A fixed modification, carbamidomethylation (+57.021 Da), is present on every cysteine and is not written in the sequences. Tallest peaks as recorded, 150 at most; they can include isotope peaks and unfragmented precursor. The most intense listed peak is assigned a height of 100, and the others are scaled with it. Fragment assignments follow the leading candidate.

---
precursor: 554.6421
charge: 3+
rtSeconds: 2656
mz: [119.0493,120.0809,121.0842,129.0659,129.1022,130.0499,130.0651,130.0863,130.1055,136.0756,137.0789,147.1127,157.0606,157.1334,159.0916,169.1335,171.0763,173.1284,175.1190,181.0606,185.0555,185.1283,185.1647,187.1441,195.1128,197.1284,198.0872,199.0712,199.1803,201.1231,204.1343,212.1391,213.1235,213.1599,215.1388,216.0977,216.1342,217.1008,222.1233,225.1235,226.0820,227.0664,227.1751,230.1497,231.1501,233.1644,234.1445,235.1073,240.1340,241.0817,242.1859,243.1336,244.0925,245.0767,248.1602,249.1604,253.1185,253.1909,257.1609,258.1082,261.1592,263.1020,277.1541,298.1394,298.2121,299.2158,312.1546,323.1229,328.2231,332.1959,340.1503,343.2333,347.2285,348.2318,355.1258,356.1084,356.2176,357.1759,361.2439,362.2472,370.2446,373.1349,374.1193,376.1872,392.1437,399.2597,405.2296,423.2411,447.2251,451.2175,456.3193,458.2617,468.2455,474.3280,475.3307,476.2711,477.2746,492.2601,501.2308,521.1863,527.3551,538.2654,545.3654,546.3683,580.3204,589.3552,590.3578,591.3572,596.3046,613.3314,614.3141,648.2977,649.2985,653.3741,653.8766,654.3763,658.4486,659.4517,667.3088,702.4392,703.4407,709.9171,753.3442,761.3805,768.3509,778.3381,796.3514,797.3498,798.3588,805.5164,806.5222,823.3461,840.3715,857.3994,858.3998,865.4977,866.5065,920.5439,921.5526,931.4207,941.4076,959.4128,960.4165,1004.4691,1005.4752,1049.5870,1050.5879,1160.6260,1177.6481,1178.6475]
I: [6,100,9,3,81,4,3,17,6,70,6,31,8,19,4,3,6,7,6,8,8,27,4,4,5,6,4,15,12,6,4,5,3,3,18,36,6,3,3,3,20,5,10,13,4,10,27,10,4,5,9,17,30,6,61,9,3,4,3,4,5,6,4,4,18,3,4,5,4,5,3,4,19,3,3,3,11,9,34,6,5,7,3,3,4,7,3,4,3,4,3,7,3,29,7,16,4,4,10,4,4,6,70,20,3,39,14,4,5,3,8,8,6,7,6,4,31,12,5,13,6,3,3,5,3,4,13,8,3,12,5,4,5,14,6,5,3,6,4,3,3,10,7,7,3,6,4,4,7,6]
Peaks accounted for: Imm-F = 120.0809, y1-H2O = 129.1022, y5 = 545.3654, y2 = 248.1602, a2 = 216.0977, y3 = 361.2439, y6 = 658.4486, y1 = 147.1127, b2 = 244.0925, y4 = 474.3280, int(LA) = 185.1283, y5 13C = 546.3683, b2-H2O = 226.0820, int(LA-CO) = 157.1334, int(LAL) = 298.2121, int(LT) = 215.1388, int(EL) = 243.1336, y1-NH3 = 130.0863, b7 = 857.3994, y2-H2O = 230.1497, y6 13C = 659.4517, y7 = 805.5164, int(LL-CO) = 199.1803, int(FL-CO) = 233.1644, int(KQED) = 501.2308, int(DF-CO) = 235.1073, int(LL) = 227.1751, b3 = 357.1759, int(LK) = 242.1859, Imm-F 13C = 121.0842, int(ALLT) = 399.2597, y4 13C = 475.3307, y11^2 = 653.3741, b8 = 1004.4691, y10 = 1177.6481, int(QED) = 373.1349, y8 = 920.5439, y3 13C = 362.2472, int(DF) = 263.1020, y10 13C = 1178.6475, b7 13C = 858.3998, y9 = 1049.5870, int(LT-H2O) = 197.1284, y11^2 13C = 653.8766, int(ED) = 245.0767, b7-NH3 = 840.3715, y7 13C = 806.5222, int(LKQ) = 370.2446, int(FL) = 261.1592, int(FLA) = 332.1959, b2-NH3 = 227.0664, b5-NH3 = 596.3046, y10-NH3 = 1160.6260, y8 13C = 921.5526, y5-H2O = 527.3551, y9 13C = 1050.5879, y11^2 13C2 = 654.3763, y3-H2O = 343.2333, int(EDF) = 392.1437, int(QE) = 258.1082, int(LT-CO) = 187.1441, int(LLT) = 328.2231, y12^2 = 709.9171, y10-H2O^2 = 580.3204, int(DFLA) = 447.2251, int(QED-H2O) = 355.1258, b3-NH3 = 340.1503, int(DFL) = 376.1872, a2 13C = 217.1008, b5 = 613.3314, int(KQ) = 257.1609, int(EL-H2O) = 225.1235, y4-H2O = 456.3193, b8 13C = 1005.4752, int(LAL) 13C = 299.2158, b4-NH3 = 468.2455
Matches:
#1 NELKQEDFLALLTK [0.99]
Mods: none
Theoretical neutral mass: 1660.9036 Da
Mass error: +0.5 ppm
Backbone bonds with an ion: 12 of 13
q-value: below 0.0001
From protein: Basal-body rod modification protein FlgD (flgD, B6EJG6)
Protein positions: 35-48
Measured neutral mass: 1660.904 Da
Order not shown by the fragments: N1-E2
Likely co-fragmented peptide: KFFDEEYILELSK, charge 3, m/z 554.29; its peaks: y2 = 234.1445, y3 = 347.2285, b3 = 423.2411, y4 = 476.2711, b4 = 538.2654, y5 = 589.3552, b5 = 667.3088, y6 = 702.4392, b6 = 796.3514, y7 = 865.4977, b7 = 959.4128

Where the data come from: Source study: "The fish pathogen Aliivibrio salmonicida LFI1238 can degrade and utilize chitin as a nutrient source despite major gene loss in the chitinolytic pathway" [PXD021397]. The biological material was derived from Aliivibrio salmonicida LFI1238. Sample details: strain: LFI1238; medium: minimal medium with 1% beta-chitin as sole carbon source; time: mid-exponential phase. Digested with trypsin. Mass spectrometer: Q Exactive. Fragmentation method: HCD.